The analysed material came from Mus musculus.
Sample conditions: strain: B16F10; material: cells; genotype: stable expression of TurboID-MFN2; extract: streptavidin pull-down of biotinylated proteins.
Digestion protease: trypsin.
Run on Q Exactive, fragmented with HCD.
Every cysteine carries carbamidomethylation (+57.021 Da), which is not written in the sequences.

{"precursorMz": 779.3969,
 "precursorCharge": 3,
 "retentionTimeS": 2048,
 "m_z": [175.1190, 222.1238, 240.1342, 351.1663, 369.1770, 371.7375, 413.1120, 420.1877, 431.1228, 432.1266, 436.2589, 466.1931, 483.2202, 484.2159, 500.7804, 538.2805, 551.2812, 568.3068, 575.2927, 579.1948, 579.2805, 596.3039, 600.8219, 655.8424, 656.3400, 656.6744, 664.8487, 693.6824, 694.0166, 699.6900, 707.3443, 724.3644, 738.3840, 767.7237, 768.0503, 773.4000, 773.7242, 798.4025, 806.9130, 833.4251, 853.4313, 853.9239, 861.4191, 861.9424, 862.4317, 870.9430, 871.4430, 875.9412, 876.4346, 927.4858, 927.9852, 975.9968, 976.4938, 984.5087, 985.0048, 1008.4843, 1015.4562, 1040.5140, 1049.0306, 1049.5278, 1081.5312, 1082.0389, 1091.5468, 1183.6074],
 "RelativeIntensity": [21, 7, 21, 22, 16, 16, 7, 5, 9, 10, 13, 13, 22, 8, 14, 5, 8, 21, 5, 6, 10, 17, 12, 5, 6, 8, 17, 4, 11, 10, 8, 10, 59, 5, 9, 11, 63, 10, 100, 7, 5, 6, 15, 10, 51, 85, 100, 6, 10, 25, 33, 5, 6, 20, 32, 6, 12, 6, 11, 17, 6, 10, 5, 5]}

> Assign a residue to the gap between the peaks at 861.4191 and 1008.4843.
The distance between the peaks is 147.0652, which fits the residue mass of phenylalanine (F), 147.0684.

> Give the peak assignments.
175.1190 → y1+
222.1238 → b2-H2O+
240.1342 → b2+
351.1663 → b3-H2O+
369.1770 → b3+
371.7375 → y6++
436.2589 → y7++
466.1931 → b4-NH3+
483.2202 → b4+
500.7804 → y8++
568.3068 → a5+
579.2805 → b5-NH3+
596.3039 → b5+
600.8219 → y10++
655.8424 → y11-H2O++
656.3400 → y11-NH3++
656.6744 → y16+++
664.8487 → y11++
699.6900 → y17+++
724.3644 → b6+
738.3840 → y12++
773.4000 → parent-H2O+++
773.7242 → parent-NH3+++
798.4025 → y13-NH3++
806.9130 → y13++
833.4251 → a7+
861.4191 → b7+
861.9424 → y14-H2O++
862.4317 → y14-NH3++
870.9430 → y14++
871.4430 → y14++ isotope
927.4858 → y15++
927.9852 → y15++ isotope
975.9968 → y16-NH3++
976.4938 → y16-NH3++ isotope
984.5087 → y16++
985.0048 → y16++ isotope
1008.4843 → b8+
1040.5140 → y17-NH3++
1049.0306 → y17++
1049.5278 → y17++ isotope
1081.5312 → b18++
1082.0389 → b18++ isotope
1183.6074 → y10-NH3+

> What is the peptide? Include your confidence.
{"(-17.03)-QKENIQHFQAEEEANLLRR": "near certain"}